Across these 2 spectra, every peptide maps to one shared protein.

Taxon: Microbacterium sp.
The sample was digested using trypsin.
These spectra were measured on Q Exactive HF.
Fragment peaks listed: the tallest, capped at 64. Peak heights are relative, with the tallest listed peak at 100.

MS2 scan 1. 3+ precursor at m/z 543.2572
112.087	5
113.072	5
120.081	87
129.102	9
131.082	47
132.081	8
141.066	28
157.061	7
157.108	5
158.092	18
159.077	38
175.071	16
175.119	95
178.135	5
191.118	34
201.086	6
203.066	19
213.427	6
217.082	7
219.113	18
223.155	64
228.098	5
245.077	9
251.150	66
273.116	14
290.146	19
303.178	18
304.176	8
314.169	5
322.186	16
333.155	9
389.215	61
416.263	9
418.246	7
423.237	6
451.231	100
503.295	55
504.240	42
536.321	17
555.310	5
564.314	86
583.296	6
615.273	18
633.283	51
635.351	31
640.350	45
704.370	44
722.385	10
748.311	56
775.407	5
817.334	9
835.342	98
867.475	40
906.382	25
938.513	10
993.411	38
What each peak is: 112.087: imm. R-17, 131.082: int. AS-28, 141.066: int. AS-18, 157.108: y1-18, 158.092: y1-17, 159.077: int. AS, 175.071: int. SD-28, 175.119: y1, 201.086: int. AE, 203.066: int. SD, 217.082: int. DE-28, 223.155: a2, 245.077: int. DE, 251.150: b2, 273.116: y2-17, 290.146: y2, 304.176: b3-18, 314.169: int. IAE, 322.186: b3, 389.215: y3, 423.237: a4, 451.231: b4, 504.240: y4, 536.321: a5, 564.314: b5, 615.273: y5-18, 633.283: y5, 635.351: b6, 704.370: b7-18, 722.385: b7, 748.311: y6, 775.407: b8-18, 817.334: y7-18, 835.342: y7, 906.382: y8, 993.411: y9
Shortlist:
- HIAEIASASDEDVDR [99%]
Probable co-eluting peptide: FAGGLHSIAGR, charge 2, m/z 543.30; its peaks: 219.113: b2, 303.178: y3, 333.155: b4, 416.263: y4, 503.295: y5, 583.296: b6, 640.350: y6, 867.475: y9, 938.513: y10

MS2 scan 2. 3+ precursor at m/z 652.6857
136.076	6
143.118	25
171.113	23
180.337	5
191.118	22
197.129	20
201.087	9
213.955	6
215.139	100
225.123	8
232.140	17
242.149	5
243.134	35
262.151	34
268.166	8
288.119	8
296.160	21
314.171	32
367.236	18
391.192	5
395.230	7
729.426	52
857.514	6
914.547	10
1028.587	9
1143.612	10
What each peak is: 143.118: int. AV-28, 171.113: int. AV, 201.087: int. AE, 215.139: a2, 225.123: b2-18, 242.149: int. AVA, 243.134: b2, 262.151: y2, 288.119: int. AES, 296.160: b3-18, 314.171: b3, 391.192: y3, 395.230: b4-18, 729.426: y6, 857.514: y7, 914.547: y8, 1028.587: y9, 1143.612: y10
Shortlist:
- ELAVAESLDNGKPIKESR [99%]

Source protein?
Aldehyde dehydrogenase family protein (NMQ05_07535, A0ACD4BA85, Microbacterium maritypicum).

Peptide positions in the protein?
HIAEIASASDEDVDR (48-62), ELAVAESLDNGKPIKESR (100-117).

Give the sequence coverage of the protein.
7% (33 of 480 residues).